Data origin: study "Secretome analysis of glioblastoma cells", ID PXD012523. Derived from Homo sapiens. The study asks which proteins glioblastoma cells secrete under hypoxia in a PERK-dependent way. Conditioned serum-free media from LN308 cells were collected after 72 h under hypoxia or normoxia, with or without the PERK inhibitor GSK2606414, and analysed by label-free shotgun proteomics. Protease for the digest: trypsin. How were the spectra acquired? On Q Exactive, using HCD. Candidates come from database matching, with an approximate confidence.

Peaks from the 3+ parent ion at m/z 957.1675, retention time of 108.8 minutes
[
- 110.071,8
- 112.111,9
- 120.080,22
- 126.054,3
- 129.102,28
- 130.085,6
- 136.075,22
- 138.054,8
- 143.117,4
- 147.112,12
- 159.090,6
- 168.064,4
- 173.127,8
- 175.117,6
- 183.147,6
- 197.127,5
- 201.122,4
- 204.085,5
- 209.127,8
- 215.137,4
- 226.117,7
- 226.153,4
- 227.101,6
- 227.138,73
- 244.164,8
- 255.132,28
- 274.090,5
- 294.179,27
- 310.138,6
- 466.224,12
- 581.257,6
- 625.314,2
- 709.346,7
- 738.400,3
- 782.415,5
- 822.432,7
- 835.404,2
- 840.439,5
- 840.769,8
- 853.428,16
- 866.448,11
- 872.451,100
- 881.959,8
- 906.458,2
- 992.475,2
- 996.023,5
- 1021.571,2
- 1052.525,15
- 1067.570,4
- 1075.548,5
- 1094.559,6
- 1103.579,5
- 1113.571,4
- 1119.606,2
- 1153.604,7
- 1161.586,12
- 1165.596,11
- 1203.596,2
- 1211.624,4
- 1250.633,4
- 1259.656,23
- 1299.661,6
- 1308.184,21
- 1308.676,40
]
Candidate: [Delta:H(2)C(2)]-DLPPDTTLLDLQNNKITEIKDGDFK
Confidence in the match: 70%
Alternative assignments: something unlisted (30%)
Neutral mass: 2868.481 Da
Matched peaks: F immonium = 120.08; y1-H2O = 129.10; y1-NH3 = 130.09; y1 = 147.11; internal TL-H2O = 197.13; internal TL = 215.14; a2 = 227.14; b2 = 255.13; y2 = 294.18; internal PPD = 310.14; y4 = 466.22; y5 = 581.26; internal PPDTTL = 625.31; y6 = 709.35; y7 = 822.43; y23+++ = 872.45; y15++ = 881.96; y17++ = 996.02; y9 = 1052.53; y19-NH3++ = 1094.56; y20++ = 1153.60; y10 = 1165.60; y22-H2O++ = 1250.63; y22++ = 1259.66; y23-NH3++ = 1299.66; y23++ = 1308.18; y23++ iso1 = 1308.68